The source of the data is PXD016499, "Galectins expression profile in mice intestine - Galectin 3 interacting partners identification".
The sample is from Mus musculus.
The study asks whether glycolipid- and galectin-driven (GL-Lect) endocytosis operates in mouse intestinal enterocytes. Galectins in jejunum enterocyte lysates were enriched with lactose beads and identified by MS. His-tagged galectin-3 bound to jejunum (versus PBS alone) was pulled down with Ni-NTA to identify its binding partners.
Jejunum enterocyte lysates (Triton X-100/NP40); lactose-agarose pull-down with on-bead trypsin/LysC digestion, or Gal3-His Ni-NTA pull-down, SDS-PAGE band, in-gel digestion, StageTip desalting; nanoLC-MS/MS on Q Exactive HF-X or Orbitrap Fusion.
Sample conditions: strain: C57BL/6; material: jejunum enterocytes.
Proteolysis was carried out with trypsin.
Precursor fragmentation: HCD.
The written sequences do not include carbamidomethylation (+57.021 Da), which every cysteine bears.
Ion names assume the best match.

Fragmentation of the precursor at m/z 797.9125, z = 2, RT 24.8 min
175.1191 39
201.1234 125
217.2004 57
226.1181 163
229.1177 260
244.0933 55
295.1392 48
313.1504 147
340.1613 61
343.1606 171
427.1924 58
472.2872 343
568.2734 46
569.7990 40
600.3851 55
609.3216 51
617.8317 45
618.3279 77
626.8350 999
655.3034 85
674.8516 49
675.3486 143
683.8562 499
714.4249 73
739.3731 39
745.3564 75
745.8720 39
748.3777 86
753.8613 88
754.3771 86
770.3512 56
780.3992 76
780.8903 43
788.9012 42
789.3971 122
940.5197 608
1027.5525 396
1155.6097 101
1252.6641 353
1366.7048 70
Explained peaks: 472.2872 -> y4, 600.3851 -> y5 +K, 714.4249 -> y6 +N, 940.5197 -> y8 +PE, 1027.5525 -> y9 +S, 1155.6097 -> y10 +Q, 1252.6641 -> y11 +P, 626.8350 -> y11^2, 1366.7048 -> y12 +N, 683.8562 -> y12^2, 748.3777 -> y13^2 +E, 229.1177 -> b2 +VE, 343.1606 -> b3 +N, 568.2734 -> b5 +PQ, 655.3034 -> b6 +S, 569.7990 -> y10-17^2, 617.8317 -> y11-18^2, 618.3279 -> y11-17^2, 674.8516 -> y12-18^2, 675.3486 -> y12-17^2, 739.3731 -> y13-18^2, 201.1234 -> a2, 788.9012 -> precursor-18^2, 789.3971 -> precursor-17^2, 226.1181 -> internal-PQ, 244.0933 -> internal-EN, 295.1392 -> internal-PQS-18, 313.1504 -> internal-PQS, 340.1613 -> internal-NPQ, 427.1924 -> internal-NPQS
Assignment: VENPQSPENKPLRS (high, 99%)
Modified residues: none
Theoretical neutral mass: 1593.8111 Da
Precursor error: -0.4 ppm
Intensity explained: 90%
Cleavages seen: 9 of 13
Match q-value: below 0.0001
Neutral mass: 1593.810 Da